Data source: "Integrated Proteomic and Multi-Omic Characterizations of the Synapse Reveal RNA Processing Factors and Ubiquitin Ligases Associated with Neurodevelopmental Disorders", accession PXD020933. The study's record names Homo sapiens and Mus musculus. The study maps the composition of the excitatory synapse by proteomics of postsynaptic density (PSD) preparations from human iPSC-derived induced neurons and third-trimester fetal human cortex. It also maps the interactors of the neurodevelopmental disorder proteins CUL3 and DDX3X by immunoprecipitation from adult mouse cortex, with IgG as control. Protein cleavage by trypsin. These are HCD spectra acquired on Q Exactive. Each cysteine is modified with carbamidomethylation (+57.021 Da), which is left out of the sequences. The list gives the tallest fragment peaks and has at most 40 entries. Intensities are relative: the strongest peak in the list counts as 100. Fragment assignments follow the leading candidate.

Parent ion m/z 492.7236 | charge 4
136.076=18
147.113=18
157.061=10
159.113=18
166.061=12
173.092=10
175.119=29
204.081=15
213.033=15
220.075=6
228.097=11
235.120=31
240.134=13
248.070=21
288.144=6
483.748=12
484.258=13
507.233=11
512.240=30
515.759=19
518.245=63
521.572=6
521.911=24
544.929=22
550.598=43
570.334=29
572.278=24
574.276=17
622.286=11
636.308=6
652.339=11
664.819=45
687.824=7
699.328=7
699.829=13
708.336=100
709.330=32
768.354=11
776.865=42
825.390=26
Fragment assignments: 175.119 = y1; 570.334 = y6; 572.278 = y10^2+; 636.308 = y11^2+; 664.819 = y12^2+; 708.336 = y13^2+; 776.865 = y14^2+; 518.245 = y14^3+; 825.390 = y15^2+; 550.598 = y15^3+; 574.276 = y16^3+; 248.070 = b2; 483.748 = y9-17^2+; 699.328 = y13-18^2+; 768.354 = y14-17^2+; 220.075 = a2; 235.120 = PH internal; 507.233 = PHSGQ internal
Best match: SCAPHSGQCPCRPGALGR
P(correct): 0.99
Lower-ranked matches: n/a
Intensity explained: 61% | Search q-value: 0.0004